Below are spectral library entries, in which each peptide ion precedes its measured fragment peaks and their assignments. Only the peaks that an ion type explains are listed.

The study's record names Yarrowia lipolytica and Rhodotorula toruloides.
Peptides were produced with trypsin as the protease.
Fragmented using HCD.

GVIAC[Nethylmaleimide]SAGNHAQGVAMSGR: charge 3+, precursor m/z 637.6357
110.07,1.7 = imm(H)
129.10,15.1 = a2
157.10,6.3 = b2
157.13,3.7 = internal-IA-28
185.13,3.3 = internal-IA
228.13,1.5 = internal-GVA
270.18,12.8 = b3
300.10,2.3 = internal-AC[Nethylmaleimide]
319.17,2.8 = y3
341.22,2.5 = b4
387.13,1.5 = internal-AC[Nethylmaleimide]S
450.21,1.8 = y4
507.25,3.7 = y10^2+
521.25,6.1 = y5
547.91,1.6 = y16^3+
564.28,2.0 = y11^2+
585.60,2.1 = y17^3+
592.78,8.8 = y12^2+
620.32,1.8 = y6
628.30,14.6 = y13^2+
662.81,2.6 = y14-18^2+
663.31,3.5 = y14-17^2+
671.82,25.8 = y14^2+
677.34,7.2 = y7
776.84,2.1 = y15-18^2+
777.33,5.3 = y15-17^2+
785.85,68.1 = y15^2+
805.41,9.5 = y8
812.36,3.3 = y16-18^2+
812.85,6.1 = y16-17^2+
821.36,100.0 = y16^2+
869.40,4.4 = y17-17^2+
876.43,9.5 = y9
877.91,27.9 = y17^2+
1013.49,6.1 = y10
Estimated probability: 99%